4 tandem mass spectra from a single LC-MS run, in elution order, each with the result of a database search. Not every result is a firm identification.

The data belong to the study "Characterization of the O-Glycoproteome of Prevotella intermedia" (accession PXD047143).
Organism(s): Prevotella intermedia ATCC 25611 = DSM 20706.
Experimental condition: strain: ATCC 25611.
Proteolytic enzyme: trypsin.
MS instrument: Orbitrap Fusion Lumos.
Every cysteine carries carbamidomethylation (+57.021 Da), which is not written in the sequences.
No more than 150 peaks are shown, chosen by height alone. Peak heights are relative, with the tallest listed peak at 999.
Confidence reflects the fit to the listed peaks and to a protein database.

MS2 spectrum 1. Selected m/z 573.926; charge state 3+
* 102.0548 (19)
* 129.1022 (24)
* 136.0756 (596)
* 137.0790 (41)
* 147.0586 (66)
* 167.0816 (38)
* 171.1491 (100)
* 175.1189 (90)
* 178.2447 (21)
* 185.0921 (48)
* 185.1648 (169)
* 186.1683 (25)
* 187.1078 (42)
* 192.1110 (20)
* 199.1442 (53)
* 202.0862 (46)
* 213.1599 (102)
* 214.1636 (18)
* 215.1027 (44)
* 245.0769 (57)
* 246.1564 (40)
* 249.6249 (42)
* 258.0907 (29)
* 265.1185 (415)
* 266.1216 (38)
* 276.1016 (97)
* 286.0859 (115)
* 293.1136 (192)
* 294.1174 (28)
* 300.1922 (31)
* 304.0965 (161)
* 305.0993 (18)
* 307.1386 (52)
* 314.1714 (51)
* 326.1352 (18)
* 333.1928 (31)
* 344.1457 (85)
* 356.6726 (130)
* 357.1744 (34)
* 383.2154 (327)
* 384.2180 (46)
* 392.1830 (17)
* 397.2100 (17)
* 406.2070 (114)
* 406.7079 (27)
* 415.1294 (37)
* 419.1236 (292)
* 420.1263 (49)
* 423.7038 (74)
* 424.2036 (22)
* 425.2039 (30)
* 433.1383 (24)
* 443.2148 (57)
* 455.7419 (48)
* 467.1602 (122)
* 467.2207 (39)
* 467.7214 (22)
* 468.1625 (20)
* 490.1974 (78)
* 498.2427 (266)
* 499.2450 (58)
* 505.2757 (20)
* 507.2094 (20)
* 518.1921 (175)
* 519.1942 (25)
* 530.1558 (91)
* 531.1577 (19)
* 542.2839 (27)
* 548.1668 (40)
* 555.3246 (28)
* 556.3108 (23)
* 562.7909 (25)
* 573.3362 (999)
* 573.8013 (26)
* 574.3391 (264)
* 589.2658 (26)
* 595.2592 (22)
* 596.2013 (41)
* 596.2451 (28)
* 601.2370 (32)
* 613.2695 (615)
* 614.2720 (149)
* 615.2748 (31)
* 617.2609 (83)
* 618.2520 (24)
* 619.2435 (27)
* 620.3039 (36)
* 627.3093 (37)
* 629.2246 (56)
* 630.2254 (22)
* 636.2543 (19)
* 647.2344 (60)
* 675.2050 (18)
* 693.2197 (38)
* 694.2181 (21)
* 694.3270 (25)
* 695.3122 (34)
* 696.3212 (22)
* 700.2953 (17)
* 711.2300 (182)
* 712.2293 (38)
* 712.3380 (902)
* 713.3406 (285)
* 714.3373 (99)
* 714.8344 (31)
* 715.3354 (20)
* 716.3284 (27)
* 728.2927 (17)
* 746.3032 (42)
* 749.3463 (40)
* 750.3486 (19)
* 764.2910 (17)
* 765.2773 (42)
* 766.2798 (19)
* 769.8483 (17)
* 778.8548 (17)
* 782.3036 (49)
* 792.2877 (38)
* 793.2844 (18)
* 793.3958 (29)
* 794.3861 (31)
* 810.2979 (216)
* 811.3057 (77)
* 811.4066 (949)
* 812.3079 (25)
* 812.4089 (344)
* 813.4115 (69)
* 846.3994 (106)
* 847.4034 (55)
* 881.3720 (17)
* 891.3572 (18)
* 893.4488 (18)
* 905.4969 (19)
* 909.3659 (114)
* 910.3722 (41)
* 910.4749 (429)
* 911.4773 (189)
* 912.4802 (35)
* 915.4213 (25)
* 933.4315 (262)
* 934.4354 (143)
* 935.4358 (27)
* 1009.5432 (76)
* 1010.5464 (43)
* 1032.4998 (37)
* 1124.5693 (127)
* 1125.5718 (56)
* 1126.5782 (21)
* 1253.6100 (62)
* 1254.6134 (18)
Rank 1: (+43.01)-YEMEDVVVVDDHAR
How sure: 65%
What each peak is:
m/z 102.05: imm E
m/z 136.08: imm Y
m/z 137.08: imm Y iso1
m/z 171.15: int VV-CO
m/z 175.12: y1
m/z 187.11: int DV-CO
m/z 192.11: y3++
m/z 199.14: int VV
m/z 215.10: int DV
m/z 245.08: int ED
m/z 246.16: y2
m/z 249.62: y4++
m/z 307.14: y5++
m/z 314.17: int DVV
m/z 326.14: int EDV-H2O
m/z 344.15: int EDV
m/z 356.67: y6++
m/z 357.17: y6++ iso1
m/z 383.22: y3
m/z 384.22: y3 iso1
m/z 406.21: y7++
m/z 406.71: y7++ iso1
m/z 443.21: int EDVV
m/z 455.74: y8++
m/z 467.16: b3
m/z 468.16: b3 iso1
m/z 498.24: y4
m/z 499.25: y4 iso1
m/z 505.28: y9++
m/z 562.79: y10++
m/z 595.26: y5-H2O
m/z 596.20: b4
m/z 596.25: y5-NH3
m/z 613.27: y5
m/z 614.27: y5 iso1
m/z 615.27: y5 iso2
m/z 627.31: y11++
m/z 693.22: b5-H2O
m/z 694.22: b5-H2O iso1
m/z 694.33: y6-H2O
m/z 695.31: y6-NH3
m/z 696.32: y6-NH3 iso1
m/z 711.23: b5
m/z 712.23: b5 iso1
m/z 712.34: y6
m/z 713.34: y6 iso1
m/z 714.34: y6 iso2
m/z 715.34: y6 iso3
m/z 782.30: a6
m/z 792.29: b6-H2O
m/z 793.28: b6-H2O iso1
m/z 793.40: y7-H2O
m/z 794.39: y7-NH3
m/z 810.30: b6
m/z 811.31: b6 iso1
m/z 811.41: y7
m/z 812.31: b6 iso2
m/z 812.41: y7 iso1
m/z 813.41: y7 iso2
m/z 881.37: a7
m/z 891.36: b7-H2O
m/z 893.45: y8-NH3
m/z 909.37: b7
m/z 910.37: b7 iso1
m/z 910.47: y8
m/z 911.48: y8 iso1
m/z 912.48: y8 iso2
m/z 1009.54: y9
m/z 1010.55: y9 iso1
m/z 1124.57: y10
m/z 1125.57: y10 iso1
m/z 1126.58: y10 iso2
m/z 1253.61: y11
m/z 1254.61: y11 iso1

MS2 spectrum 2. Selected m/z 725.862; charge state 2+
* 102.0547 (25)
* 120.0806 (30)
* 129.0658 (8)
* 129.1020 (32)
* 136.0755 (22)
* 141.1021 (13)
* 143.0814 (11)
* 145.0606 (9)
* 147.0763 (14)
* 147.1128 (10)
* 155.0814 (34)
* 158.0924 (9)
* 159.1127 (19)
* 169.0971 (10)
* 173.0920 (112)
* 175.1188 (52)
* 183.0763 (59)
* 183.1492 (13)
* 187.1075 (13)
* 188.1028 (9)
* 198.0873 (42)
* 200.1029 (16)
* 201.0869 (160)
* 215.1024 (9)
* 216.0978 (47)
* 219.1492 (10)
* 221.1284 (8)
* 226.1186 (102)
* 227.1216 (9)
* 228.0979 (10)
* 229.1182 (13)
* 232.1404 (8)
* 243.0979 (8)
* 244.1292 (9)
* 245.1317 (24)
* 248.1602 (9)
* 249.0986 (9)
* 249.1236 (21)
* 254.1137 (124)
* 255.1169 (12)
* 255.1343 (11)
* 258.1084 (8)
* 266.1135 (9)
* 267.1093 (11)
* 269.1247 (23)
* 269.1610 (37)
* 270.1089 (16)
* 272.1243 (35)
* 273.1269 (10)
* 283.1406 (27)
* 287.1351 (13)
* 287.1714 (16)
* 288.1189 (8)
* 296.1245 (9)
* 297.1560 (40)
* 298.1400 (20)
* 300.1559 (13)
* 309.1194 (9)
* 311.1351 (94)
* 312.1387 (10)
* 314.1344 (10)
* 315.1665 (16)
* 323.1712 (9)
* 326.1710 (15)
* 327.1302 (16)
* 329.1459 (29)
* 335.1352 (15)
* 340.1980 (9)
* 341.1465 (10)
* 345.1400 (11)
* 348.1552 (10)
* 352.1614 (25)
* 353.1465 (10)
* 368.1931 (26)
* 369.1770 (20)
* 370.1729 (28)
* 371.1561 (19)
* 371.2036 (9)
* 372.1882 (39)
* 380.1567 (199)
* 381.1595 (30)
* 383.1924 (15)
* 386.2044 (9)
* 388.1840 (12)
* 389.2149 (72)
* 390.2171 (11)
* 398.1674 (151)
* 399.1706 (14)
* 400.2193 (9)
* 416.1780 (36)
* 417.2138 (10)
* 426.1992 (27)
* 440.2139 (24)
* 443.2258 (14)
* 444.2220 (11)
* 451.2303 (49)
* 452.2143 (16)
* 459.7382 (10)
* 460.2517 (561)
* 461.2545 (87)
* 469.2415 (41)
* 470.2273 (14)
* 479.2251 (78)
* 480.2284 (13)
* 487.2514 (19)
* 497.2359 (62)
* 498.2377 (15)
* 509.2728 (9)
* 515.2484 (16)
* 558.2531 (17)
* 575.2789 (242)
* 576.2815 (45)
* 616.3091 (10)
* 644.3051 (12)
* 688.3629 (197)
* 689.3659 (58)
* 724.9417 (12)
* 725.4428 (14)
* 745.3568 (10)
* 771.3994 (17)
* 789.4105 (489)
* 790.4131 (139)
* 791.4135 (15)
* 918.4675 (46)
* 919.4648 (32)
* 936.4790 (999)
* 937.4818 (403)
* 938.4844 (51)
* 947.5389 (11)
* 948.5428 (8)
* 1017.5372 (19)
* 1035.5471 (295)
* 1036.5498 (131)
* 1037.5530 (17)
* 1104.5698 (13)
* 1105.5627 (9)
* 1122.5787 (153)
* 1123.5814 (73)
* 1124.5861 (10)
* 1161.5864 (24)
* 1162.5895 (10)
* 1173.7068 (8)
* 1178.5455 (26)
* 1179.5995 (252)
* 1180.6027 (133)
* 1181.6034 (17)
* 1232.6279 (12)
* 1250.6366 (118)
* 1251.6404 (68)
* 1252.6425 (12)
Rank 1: EAAGSVFTLDAE(+14.02)GR(+14.02)
How sure: 85%
Bond coverage: 10 of 13; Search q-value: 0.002
What each peak is:
m/z 102.05: a1
m/z 120.08: imm F
m/z 129.07: int AG
m/z 143.08: int AA
m/z 145.06: int GS
m/z 159.11: int SV-CO
m/z 169.10: int SV-H2O
m/z 173.09: a2
m/z 183.08: b2-H2O
m/z 187.11: int SV
m/z 198.09: int AGS-H2O
m/z 200.10: int AAG
m/z 201.09: b2
m/z 215.10: int AE(+14.02)
m/z 216.10: int AGS
m/z 221.13: int FT-CO
m/z 229.12: int LD
m/z 244.13: a3
m/z 249.12: int FT
m/z 254.11: b3-H2O
m/z 255.12: b3-H2O iso1
m/z 272.12: b3
m/z 273.13: b3 iso1
m/z 287.14: int AAGS
m/z 300.16: int LDA
m/z 311.14: b4-H2O
m/z 312.14: b4-H2O iso1
m/z 315.17: int AGSV
m/z 329.15: b4
m/z 371.20: y3-H2O
m/z 372.19: y3-NH3
m/z 386.20: y7-H2O++
m/z 388.18: a5
m/z 389.21: y3
m/z 390.22: y3 iso1
m/z 398.17: b5-H2O
m/z 399.17: b5-H2O iso1
m/z 416.18: b5
m/z 443.23: y4-NH3
m/z 459.74: y8-H2O++
m/z 460.25: y4
m/z 461.25: y4 iso1
m/z 487.25: a6
m/z 497.24: b6-H2O
m/z 498.24: b6-H2O iso1
m/z 509.27: y9-H2O++
m/z 515.25: b6
m/z 558.25: y5-NH3
m/z 575.28: y5
m/z 576.28: y5 iso1
m/z 644.31: b7-H2O
m/z 688.36: y6
m/z 689.37: y6 iso1
m/z 745.36: b8-H2O
m/z 771.40: y7-H2O
m/z 789.41: y7
m/z 790.41: y7 iso1
m/z 791.41: y7 iso2
m/z 918.47: y8-H2O
m/z 919.46: y8-H2O iso1
m/z 936.48: y8
m/z 937.48: y8 iso1
m/z 938.48: y8 iso2
m/z 1017.54: y9-H2O
m/z 1035.55: y9
m/z 1036.55: y9 iso1
m/z 1037.55: y9 iso2
m/z 1104.57: y10-H2O
m/z 1122.58: y10
m/z 1123.58: y10 iso1
m/z 1124.59: y10 iso2
m/z 1161.59: y11-H2O
m/z 1162.59: y11-H2O iso1
m/z 1179.60: y11
m/z 1180.60: y11 iso1
m/z 1181.60: y11 iso2
m/z 1232.63: y12-H2O
m/z 1250.64: y12
m/z 1251.64: y12 iso1
m/z 1252.64: y12 iso2

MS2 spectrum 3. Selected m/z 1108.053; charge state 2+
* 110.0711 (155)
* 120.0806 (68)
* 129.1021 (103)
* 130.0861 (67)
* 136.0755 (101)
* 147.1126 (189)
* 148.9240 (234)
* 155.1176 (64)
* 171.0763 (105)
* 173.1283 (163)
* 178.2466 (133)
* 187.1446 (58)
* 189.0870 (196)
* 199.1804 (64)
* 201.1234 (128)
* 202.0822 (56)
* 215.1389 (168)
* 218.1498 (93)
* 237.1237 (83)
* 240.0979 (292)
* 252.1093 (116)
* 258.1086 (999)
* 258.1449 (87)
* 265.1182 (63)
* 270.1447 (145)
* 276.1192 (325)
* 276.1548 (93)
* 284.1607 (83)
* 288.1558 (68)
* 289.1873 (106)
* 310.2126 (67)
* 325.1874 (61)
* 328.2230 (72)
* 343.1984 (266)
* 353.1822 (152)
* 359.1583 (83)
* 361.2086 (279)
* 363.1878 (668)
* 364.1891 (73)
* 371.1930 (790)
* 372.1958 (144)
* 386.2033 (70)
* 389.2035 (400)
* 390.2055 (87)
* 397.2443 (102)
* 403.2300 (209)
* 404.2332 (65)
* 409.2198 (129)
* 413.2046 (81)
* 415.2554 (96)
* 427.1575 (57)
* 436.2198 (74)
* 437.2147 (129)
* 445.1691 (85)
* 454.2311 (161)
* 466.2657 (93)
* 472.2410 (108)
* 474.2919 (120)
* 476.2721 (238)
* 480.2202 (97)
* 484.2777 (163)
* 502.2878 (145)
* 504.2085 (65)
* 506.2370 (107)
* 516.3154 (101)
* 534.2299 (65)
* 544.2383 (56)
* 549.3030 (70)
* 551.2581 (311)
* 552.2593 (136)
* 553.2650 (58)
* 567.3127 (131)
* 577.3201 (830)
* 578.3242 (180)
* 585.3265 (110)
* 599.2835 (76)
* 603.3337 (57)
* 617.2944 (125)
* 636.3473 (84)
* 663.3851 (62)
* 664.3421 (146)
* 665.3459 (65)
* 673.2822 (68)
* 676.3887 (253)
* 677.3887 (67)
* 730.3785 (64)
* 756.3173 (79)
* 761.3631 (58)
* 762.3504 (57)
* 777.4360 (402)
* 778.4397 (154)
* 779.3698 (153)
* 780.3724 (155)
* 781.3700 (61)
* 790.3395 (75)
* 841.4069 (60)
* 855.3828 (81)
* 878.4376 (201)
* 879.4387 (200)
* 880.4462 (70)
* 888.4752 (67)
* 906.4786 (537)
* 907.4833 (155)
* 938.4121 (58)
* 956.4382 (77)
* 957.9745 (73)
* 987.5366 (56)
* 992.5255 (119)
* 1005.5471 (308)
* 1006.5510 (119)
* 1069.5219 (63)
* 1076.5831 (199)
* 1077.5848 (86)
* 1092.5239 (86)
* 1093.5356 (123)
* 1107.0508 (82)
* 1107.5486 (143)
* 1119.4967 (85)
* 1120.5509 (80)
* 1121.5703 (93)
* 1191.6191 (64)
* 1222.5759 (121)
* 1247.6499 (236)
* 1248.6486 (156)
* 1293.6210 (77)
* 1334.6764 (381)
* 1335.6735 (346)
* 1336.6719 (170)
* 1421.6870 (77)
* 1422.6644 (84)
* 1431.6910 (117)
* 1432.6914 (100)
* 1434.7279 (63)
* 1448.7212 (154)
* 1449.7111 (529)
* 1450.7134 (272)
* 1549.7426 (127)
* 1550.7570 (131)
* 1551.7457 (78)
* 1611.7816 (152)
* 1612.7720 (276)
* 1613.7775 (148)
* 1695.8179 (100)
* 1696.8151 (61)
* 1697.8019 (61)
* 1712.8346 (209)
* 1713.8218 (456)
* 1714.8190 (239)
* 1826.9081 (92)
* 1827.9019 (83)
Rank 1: TSSIITYN(+0.98)SGNAVETVTISEK
How sure: 98%
Bond coverage: 18 of 20; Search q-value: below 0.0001
What each peak is:
m/z 129.10: y1-H2O
m/z 130.09: y1-NH3
m/z 136.08: imm Y
m/z 147.11: y1
m/z 171.08: b2-H2O
m/z 173.13: int SI-CO
m/z 187.14: int IT-CO
m/z 189.09: b2
m/z 201.12: int SI
m/z 215.14: int IT
m/z 237.12: int TY-CO
m/z 258.11: b3-H2O
m/z 258.14: y2-H2O
m/z 265.12: int TY
m/z 270.14: int SSI-H2O
m/z 276.12: b3
m/z 276.15: y2
m/z 288.16: int SSI
m/z 310.21: int IIT-H2O
m/z 328.22: int IIT
m/z 361.21: a4
m/z 363.19: y3
m/z 364.19: y3 iso1
m/z 371.19: b4-H2O
m/z 372.20: b4-H2O iso1
m/z 389.20: b4
m/z 390.21: b4 iso1
m/z 415.26: int SIIT
m/z 474.29: a5
m/z 476.27: y4
m/z 484.28: b5-H2O
m/z 502.29: b5
m/z 577.32: y5
m/z 578.32: y5 iso1
m/z 585.33: b6-H2O
m/z 603.33: b6
m/z 676.39: y6
m/z 677.39: y6 iso1
m/z 777.44: y7
m/z 778.44: y7 iso1
m/z 888.48: y8-H2O
m/z 906.48: y8
m/z 907.48: y8 iso1
m/z 987.54: y9-H2O
m/z 1005.55: y9
m/z 1006.55: y9 iso1
m/z 1076.58: y10
m/z 1077.58: y10 iso1
m/z 1247.65: y12
m/z 1248.65: y12 iso1
m/z 1334.68: y13
m/z 1335.67: y13 iso1
m/z 1336.67: y13 iso2
m/z 1431.69: y14-H2O
m/z 1432.69: y14-H2O iso1
m/z 1449.71: y14
m/z 1450.71: y14 iso1
m/z 1612.77: y15
m/z 1613.78: y15 iso1
m/z 1695.82: y16-H2O
m/z 1696.82: y16-H2O iso1
m/z 1713.82: y16
m/z 1714.82: y16 iso1
m/z 1826.91: y17
m/z 1827.90: y17 iso1

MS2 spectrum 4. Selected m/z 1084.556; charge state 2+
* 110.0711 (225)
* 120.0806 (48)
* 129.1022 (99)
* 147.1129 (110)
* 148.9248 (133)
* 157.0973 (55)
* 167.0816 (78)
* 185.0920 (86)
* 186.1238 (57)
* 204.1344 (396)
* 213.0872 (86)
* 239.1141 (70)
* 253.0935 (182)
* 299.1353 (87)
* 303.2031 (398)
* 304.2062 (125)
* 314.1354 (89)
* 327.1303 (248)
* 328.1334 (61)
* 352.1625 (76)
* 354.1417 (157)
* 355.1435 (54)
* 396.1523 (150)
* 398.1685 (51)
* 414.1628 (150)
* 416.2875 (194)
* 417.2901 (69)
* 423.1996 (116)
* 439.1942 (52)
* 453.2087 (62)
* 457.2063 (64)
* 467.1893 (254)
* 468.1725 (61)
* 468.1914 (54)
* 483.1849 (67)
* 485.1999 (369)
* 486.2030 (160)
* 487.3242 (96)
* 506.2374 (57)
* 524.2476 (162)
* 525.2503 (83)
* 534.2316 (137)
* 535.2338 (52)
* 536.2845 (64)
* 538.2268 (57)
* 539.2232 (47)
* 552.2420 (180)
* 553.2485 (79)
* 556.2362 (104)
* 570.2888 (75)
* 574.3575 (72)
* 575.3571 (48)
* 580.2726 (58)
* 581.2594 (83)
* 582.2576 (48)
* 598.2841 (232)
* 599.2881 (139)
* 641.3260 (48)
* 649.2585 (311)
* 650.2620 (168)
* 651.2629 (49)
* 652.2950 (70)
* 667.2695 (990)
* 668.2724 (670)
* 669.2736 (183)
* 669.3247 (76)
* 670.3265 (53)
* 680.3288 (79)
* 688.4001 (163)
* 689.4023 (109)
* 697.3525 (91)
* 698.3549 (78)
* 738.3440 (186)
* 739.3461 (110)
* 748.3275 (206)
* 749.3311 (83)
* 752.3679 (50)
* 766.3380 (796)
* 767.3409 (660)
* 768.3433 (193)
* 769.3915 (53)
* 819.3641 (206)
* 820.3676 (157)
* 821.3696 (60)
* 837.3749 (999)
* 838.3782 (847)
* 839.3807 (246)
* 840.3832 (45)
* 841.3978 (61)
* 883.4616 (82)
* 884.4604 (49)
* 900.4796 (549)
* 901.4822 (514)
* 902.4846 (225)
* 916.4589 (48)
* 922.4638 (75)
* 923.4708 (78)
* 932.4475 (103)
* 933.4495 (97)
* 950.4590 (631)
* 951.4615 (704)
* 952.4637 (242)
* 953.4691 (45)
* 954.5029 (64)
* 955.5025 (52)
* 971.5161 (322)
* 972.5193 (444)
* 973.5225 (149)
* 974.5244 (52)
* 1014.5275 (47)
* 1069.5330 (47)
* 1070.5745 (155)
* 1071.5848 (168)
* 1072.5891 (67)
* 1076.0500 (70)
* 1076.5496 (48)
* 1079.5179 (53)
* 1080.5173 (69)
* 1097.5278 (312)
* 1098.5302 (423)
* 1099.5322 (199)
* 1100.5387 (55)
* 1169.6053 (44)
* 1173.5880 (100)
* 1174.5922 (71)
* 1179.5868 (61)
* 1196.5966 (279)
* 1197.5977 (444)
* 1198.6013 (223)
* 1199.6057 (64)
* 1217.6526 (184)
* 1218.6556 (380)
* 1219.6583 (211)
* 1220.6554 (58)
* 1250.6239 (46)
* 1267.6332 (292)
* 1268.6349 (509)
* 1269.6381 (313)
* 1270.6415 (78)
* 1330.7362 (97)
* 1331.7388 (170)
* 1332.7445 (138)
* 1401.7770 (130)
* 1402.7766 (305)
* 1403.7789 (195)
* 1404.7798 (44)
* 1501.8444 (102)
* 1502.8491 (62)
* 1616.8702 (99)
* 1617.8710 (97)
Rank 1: (+43.01)-AAETHDVAIFVAPDNSAIVGK
How sure: 70%
What each peak is:
m/z 110.07: imm H
m/z 120.08: imm F
m/z 129.10: y1-H2O
m/z 147.11: y1
m/z 186.12: y2-H2O
m/z 204.13: y2
m/z 303.20: y3
m/z 304.21: y3 iso1
m/z 327.13: int PDN
m/z 328.13: int PDN iso1
m/z 352.16: int HDV
m/z 354.14: int THD
m/z 355.14: int THD iso1
m/z 398.17: b4-H2O
m/z 414.16: int PDNS
m/z 416.29: y4
m/z 417.29: y4 iso1
m/z 423.20: int HDVA
m/z 439.19: int AETH
m/z 453.21: int THDV
m/z 483.18: int ETHD
m/z 485.20: int PDNSA
m/z 486.20: int PDNSA iso1
m/z 487.32: y5
m/z 574.36: y6
m/z 575.36: y6 iso1
m/z 598.28: int PDNSAI
m/z 599.29: int PDNSAI iso1
m/z 688.40: y7
m/z 689.40: y7 iso1
m/z 841.40: b16++
m/z 883.46: y9-NH3
m/z 884.46: y9-NH3 iso1
m/z 900.48: y9
m/z 901.48: y9 iso1
m/z 902.48: y9 iso2
m/z 951.46: b9
m/z 952.46: b9 iso1
m/z 953.47: b9 iso2
m/z 971.52: y10
m/z 1076.05: prec-NH3++
m/z 1076.55: prec-NH3++ iso1
m/z 1080.52: b10-H2O
m/z 1098.53: b10
m/z 1099.53: b10 iso1
m/z 1100.54: b10 iso2
m/z 1179.59: b11-H2O
m/z 1197.60: b11
m/z 1198.60: b11 iso1
m/z 1199.61: b11 iso2
m/z 1217.65: y12
m/z 1250.62: b12-H2O
m/z 1268.63: b12
m/z 1269.64: b12 iso1
m/z 1270.64: b12 iso2
m/z 1330.74: y13
m/z 1401.78: y14